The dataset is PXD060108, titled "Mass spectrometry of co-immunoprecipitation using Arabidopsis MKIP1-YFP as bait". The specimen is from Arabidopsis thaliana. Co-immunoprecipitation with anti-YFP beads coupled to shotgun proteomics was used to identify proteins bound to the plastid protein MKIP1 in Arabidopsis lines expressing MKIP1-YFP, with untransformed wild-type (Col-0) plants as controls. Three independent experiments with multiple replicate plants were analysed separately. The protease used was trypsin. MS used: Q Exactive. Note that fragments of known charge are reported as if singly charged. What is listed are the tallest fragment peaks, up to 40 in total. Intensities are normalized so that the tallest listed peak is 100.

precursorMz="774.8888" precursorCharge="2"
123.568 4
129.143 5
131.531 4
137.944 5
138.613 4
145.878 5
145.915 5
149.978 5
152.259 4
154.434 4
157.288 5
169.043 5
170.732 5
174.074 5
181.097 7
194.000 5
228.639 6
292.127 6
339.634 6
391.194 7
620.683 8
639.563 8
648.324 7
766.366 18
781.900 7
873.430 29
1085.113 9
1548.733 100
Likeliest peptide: YQVWVPQAEVSDK
ID confidence: probable, 90%
Next best: nothing close
Modified residues: none; Elemental formula: C71H105N17O22; Theoretical neutral mass: 1547.7620 Da; Precursor mass error: +0.7 ppm; Backbone bonds with an ion: 4 of 12; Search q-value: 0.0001; Observed mass: 1547.763 Da; Residues the ladder does not order: Y1-Q2, W4-V5, P6-Q7, A8-K13
Interpreted peaks:
292.13  b2
391.19  b3
648.32  y6
766.37  precursor-NH3 2+
873.43  y8